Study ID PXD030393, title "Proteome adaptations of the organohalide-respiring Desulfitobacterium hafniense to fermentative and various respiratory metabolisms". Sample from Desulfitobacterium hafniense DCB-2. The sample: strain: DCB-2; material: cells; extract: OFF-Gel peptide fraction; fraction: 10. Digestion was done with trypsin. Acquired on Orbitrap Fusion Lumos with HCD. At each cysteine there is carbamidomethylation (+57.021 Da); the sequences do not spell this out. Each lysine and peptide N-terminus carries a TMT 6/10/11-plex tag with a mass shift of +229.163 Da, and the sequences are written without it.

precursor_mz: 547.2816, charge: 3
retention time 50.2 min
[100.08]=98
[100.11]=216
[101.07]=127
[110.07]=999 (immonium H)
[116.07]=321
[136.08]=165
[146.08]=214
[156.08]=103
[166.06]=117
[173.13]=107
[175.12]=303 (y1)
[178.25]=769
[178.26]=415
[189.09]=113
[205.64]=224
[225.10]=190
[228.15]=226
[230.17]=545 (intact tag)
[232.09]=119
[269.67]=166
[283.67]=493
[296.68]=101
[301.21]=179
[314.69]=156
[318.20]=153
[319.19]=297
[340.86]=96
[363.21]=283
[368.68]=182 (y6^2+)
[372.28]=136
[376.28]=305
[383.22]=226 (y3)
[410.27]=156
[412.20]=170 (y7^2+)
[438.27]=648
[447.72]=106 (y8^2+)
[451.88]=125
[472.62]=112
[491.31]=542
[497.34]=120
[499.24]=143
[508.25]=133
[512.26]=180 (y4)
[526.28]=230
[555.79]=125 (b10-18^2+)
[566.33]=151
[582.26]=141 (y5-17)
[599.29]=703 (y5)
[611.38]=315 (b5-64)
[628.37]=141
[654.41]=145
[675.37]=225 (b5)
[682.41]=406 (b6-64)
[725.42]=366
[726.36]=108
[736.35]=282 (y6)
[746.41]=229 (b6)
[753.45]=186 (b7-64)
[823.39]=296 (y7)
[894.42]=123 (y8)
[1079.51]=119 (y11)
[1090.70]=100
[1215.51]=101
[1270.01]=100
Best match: M[Oxidation]IAGGAASHSEHAR
P(correct): 99%
PTMs: oxidation on M1
Precursor error: +7.9 ppm
Share of listed intensity explained: 39%
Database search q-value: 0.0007
Protein's organism: Desulfitobacterium hafniense
Measured neutral mass: 1638.823 Da
Residues the ladder does not order: M1-A3, H12-A13